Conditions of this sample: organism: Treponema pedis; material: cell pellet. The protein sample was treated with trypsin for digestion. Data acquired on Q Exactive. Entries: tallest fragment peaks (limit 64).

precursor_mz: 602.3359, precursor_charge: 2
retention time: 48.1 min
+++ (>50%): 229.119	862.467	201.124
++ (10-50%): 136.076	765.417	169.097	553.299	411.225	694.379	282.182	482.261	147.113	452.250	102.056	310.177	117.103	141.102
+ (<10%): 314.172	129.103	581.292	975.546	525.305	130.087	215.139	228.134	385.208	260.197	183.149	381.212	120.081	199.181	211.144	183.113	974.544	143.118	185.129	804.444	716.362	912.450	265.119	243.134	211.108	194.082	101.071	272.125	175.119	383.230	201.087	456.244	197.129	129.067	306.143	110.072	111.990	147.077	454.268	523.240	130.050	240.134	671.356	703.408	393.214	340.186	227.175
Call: VELPALEAAYK (99%)
Cleavages seen: 9 of 10 | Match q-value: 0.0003 | Protein: Thioredoxin (TPE_1980, S6A8U8) | Measured neutral mass: 1202.657 Da
Ions assigned: 102.056 imm. E; 129.103 y1-H2O; 130.087 y1-NH3; 136.076 imm. Y; 141.102 PA-CO internal; 147.113 y1; 169.097 PA internal; 183.149 LP-CO internal; 185.129 AL internal; 201.087 EA internal; 201.124 a2; 211.108 b2-H2O; 211.144 LP internal; 215.139 EL-CO internal; 229.119 b2; 243.134 EL internal; 272.125 EAA internal; 282.182 LPA internal; 306.143 AAY internal; 310.177 y2; 314.172 ALE internal; 340.186 ELP internal; 381.212 y3; 385.208 ALEA internal; 411.225 ELPA internal; 452.250 y4; 482.261 PALEA internal; 553.299 PALEAA internal; 581.292 y5; 694.379 y6; 765.417 y7; 862.467 y8; 975.546 y9